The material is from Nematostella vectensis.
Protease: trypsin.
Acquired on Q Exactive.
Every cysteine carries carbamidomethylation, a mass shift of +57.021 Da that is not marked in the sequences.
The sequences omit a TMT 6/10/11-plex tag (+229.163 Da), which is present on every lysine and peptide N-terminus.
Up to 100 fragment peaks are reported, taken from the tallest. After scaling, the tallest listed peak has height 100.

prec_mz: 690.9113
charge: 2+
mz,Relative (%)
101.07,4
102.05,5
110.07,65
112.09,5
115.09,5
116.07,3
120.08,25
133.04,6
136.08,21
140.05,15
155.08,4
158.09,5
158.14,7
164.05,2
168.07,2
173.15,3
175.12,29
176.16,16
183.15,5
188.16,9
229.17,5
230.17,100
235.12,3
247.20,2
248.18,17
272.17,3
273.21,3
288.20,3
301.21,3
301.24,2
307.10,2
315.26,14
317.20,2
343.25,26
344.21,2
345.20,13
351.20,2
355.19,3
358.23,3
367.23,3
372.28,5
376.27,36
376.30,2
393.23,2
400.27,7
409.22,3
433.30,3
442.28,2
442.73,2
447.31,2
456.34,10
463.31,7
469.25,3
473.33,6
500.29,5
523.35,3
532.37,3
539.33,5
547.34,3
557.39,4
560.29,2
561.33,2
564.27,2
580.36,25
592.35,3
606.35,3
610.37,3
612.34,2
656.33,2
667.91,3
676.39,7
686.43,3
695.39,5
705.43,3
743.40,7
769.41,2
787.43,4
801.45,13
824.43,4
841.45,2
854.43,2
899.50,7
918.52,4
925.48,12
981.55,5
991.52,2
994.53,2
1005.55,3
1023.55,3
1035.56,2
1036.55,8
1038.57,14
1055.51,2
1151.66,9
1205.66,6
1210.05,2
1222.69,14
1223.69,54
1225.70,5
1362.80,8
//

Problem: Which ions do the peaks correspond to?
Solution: {"102.05": "imm E", "120.08": "imm F", "230.17": "whole tag", "315.26": "a1", "343.25": "b1", "376.27": "y1", "456.34": "b2", "523.35": "y2", "557.39": "b3", "580.36": "y3", "686.43": "b4", "695.39": "y4", "801.45": "b5", "824.43": "y5", "925.48": "y6", "1005.55": "b7", "1038.57": "y7"}

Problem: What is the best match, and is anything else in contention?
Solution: IITEDGFK (prob. 0.99)

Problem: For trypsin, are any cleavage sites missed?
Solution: No.

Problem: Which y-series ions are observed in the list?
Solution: y1, y2, y3, y4, y5, y6 and y7.

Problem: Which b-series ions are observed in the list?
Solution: b1, b2, b3, b4, b5 and b7.

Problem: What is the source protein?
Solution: EF-hand domain-containing protein (NEMVEDRAFT_v1g174876, A7SVT7), residues 430 to 437.